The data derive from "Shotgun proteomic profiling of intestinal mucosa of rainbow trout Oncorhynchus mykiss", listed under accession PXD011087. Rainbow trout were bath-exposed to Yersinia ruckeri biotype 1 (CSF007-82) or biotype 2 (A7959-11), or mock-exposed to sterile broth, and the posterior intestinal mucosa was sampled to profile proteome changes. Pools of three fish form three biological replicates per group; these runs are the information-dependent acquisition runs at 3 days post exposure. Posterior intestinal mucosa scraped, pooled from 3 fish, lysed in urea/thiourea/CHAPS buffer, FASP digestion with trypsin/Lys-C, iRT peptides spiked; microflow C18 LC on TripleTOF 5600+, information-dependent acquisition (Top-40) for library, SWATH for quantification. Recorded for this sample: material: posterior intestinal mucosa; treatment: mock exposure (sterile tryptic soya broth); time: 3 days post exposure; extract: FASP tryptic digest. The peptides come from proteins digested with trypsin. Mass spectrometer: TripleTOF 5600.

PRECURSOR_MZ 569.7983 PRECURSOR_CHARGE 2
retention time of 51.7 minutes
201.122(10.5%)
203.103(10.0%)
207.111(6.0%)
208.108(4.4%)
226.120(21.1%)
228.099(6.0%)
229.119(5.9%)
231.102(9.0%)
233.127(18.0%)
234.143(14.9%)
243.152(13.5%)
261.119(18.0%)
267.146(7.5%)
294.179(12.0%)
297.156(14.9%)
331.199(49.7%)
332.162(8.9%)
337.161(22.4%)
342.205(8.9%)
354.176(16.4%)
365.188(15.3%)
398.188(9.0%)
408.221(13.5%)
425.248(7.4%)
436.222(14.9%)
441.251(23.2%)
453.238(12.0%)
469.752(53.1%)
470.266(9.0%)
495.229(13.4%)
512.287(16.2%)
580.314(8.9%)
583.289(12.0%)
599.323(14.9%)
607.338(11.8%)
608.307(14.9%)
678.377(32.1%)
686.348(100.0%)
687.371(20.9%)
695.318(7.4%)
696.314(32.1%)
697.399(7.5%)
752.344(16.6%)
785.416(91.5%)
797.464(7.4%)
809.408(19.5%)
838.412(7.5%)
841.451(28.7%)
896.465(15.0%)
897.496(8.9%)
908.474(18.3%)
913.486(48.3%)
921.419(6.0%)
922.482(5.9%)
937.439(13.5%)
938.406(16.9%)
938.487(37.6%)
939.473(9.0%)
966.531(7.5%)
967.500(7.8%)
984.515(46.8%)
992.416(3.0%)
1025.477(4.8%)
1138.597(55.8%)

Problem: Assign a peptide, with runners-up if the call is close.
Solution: GPAQVSSAFFK, 99%

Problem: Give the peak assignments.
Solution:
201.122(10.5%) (?)
203.103(10.0%) (?)
207.111(6.0%) (?)
208.108(4.4%) (b3-H2O)
226.120(21.1%) (b3)
228.099(6.0%) (?)
229.119(5.9%) (?)
231.102(9.0%) (?)
233.127(18.0%) (?)
234.143(14.9%) (?)
243.152(13.5%) (?)
261.119(18.0%) (?)
267.146(7.5%) (?)
294.179(12.0%) (y2)
297.156(14.9%) (internal-PAQ)
331.199(49.7%) (?)
332.162(8.9%) (?)
337.161(22.4%) (?)
342.205(8.9%) (?)
354.176(16.4%) (b4)
365.188(15.3%) (?)
398.188(9.0%) (?)
408.221(13.5%) (?)
425.248(7.4%) (a5)
436.222(14.9%) (b5-NH3)
441.251(23.2%) (y3)
453.238(12.0%) (b5)
469.752(53.1%) (?)
470.266(9.0%) (?)
495.229(13.4%) (?)
512.287(16.2%) (y4)
580.314(8.9%) (?)
583.289(12.0%) (?)
599.323(14.9%) (y5)
607.338(11.8%) (?)
608.307(14.9%) (?)
678.377(32.1%) (?)
686.348(100.0%) (y6)
687.371(20.9%) (?)
695.318(7.4%) (?)
696.314(32.1%) (?)
697.399(7.5%) (?)
752.344(16.6%) (?)
785.416(91.5%) (y7)
797.464(7.4%) (?)
809.408(19.5%) (?)
838.412(7.5%) (?)
841.451(28.7%) (?)
896.465(15.0%) (y8-NH3)
897.496(8.9%) (?)
908.474(18.3%) (?)
913.486(48.3%) (y8)
921.419(6.0%) (?)
922.482(5.9%) (?)
937.439(13.5%) (?)
938.406(16.9%) (?)
938.487(37.6%) (?)
939.473(9.0%) (?)
966.531(7.5%) (?)
967.500(7.8%) (y9-NH3)
984.515(46.8%) (y9)
992.416(3.0%) (?)
1025.477(4.8%) (?)
1138.597(55.8%) (precursor)

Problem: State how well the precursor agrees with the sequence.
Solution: Calculated m/z 569.7982 implies an error of +0.2 ppm.

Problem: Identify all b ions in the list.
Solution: b3, b4 and b5.

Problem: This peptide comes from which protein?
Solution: Hemopexin (hpxb, A0A8C7SZC7), residues 80 to 90 (not unique: other genes encoding it, 1).